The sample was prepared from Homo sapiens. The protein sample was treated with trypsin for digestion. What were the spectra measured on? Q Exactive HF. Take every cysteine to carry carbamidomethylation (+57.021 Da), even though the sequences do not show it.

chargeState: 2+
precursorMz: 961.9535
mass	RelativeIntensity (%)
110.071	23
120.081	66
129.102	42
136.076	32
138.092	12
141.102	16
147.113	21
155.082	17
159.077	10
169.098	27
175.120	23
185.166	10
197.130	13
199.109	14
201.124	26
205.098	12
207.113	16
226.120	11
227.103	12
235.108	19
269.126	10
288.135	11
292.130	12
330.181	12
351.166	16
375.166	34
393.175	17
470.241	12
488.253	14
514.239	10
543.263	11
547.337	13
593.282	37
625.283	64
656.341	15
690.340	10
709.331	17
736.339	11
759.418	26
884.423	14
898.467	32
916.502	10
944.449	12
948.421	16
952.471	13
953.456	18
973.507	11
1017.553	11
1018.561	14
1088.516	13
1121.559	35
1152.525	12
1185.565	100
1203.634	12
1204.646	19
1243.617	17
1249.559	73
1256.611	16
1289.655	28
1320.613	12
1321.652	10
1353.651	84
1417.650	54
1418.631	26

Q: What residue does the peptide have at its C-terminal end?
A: Lysine [K].

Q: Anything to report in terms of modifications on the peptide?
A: Yes. To be listed: oxidation on M13 and oxidation on M17.

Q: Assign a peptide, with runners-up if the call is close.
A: ISFGTPAPGFSSM[Oxidation]LYGM[Oxidation]K
Match confidence: 99%

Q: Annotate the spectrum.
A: 120.08 (immonium F), 129.10 (y1-H2O), 136.08 (immonium Y), 147.11 (y1), 201.12 (b2), 226.12 (int. APG), 292.13 (int. SFG), 330.18 (b3-H2O), 351.17 (y3), 393.18 (int. SFGT), 470.24 (int. PAPGF), 488.25 (b5-H2O), 514.24 (y4), 593.28 (y11-CH4SO++), 625.28 (y11++), 656.34 (b7-H2O), 709.33 (y13++), 884.42 (y8-CH4SO), 948.42 (y8), 953.46 (precursor-NH3++), 1088.52 (y10-CH4SO), 1152.53 (y10), 1185.57 (y11-CH4SO), 1249.56 (y11), 1320.61 (y12), 1353.65 (y13-CH4SO), 1417.65 (y13)

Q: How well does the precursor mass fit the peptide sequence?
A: The m/z should be 961.9550 in theory, so the error is -1.5 ppm.

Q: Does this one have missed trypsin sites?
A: It has none.